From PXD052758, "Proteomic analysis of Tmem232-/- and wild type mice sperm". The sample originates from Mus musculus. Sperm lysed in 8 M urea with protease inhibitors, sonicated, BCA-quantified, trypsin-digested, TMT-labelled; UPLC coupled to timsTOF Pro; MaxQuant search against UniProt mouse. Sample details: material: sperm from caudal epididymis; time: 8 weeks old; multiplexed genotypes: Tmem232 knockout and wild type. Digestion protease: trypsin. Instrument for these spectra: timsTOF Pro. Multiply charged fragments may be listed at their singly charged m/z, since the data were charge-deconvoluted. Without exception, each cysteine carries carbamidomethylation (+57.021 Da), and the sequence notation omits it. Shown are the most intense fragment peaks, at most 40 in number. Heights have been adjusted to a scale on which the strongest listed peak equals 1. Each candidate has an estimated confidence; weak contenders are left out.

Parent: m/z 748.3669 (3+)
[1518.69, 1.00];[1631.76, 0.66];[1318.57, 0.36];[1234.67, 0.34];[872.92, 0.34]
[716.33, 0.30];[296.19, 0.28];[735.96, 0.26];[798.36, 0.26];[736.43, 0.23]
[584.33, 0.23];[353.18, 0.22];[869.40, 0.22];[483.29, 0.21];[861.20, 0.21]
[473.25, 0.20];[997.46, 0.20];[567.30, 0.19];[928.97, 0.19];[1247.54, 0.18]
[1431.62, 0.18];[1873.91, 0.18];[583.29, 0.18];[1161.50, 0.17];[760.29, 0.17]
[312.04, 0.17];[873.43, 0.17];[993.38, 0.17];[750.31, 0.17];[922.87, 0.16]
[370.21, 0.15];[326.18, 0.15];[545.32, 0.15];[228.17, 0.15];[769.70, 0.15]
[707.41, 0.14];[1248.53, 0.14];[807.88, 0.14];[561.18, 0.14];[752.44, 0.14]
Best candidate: ELGAQLLSLASYEEEHFVAH (90%)
Calculated mass: 2242.0906 Da
Protein match: C-type mannose receptor 2 (Mrc2, Q64449)
Taxon: Mus musculus
Peak labels:
| m/z | ion |
|---|---|
| 326.18 | y3 |
| 353.18 | b4-H2O |
| 370.21 | int(LGAQ) |
| 473.25 | y4 |
| 707.41 | b7-H2O |
| 716.33 | y12(2+) |
| 872.92 | y15(2+) |
| 1247.54 | y10 |
| 1318.57 | y11 |
| 1431.62 | y12 |
| 1518.69 | y13 |
| 1631.76 | y14 |